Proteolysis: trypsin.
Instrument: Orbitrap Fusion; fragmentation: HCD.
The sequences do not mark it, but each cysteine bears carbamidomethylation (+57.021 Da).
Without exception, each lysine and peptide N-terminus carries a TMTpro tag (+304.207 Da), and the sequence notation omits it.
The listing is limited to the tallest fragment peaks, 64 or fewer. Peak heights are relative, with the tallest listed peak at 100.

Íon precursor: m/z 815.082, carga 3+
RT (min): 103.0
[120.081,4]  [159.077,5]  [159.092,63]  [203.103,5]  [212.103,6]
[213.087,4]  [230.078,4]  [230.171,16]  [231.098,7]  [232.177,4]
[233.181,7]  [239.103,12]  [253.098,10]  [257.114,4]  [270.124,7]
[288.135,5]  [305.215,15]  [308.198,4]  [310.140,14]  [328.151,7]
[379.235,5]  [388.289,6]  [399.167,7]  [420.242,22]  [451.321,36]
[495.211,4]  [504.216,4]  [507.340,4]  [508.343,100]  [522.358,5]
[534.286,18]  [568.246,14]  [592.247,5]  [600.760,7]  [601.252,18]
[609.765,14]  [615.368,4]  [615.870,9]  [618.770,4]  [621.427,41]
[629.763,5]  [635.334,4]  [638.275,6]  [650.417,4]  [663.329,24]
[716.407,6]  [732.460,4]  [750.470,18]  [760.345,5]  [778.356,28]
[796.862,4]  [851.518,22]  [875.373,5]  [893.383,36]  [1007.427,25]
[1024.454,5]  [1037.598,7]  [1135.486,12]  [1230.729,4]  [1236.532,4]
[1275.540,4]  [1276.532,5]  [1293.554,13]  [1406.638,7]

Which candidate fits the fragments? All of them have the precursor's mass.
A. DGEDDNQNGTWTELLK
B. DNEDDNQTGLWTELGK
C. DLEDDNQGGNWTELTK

Pick B, DNEDDNQTGLWTELGK. b and y ion matches: 2 for A, 16 for B and 2 for C.

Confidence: firm, 99%
What each peak is: 159.077 is int TG, 159.092 is W immonium, 203.103 is int TE-CO, 213.087 is int TE-H2O, 230.078 is int DN, 231.098 is int TE, 270.124 is int WT-H2O, 288.135 is int WT, 305.215 is intact tag, 420.242 is b1, 451.321 is y1, 508.343 is y2, 534.286 is b2, 621.427 is y3, 635.334 is a3, 663.329 is b3, 732.460 is y4-H2O, 750.470 is y4, 760.345 is b4-H2O, 778.356 is b4, 851.518 is y5, 875.373 is b5-H2O, 893.383 is b5, 1007.427 is b6, 1037.598 is y6, 1135.486 is b7, 1236.532 is b8, 1275.540 is b9-H2O, 1276.532 is b9-NH3, 1293.554 is b9, 1406.638 is b10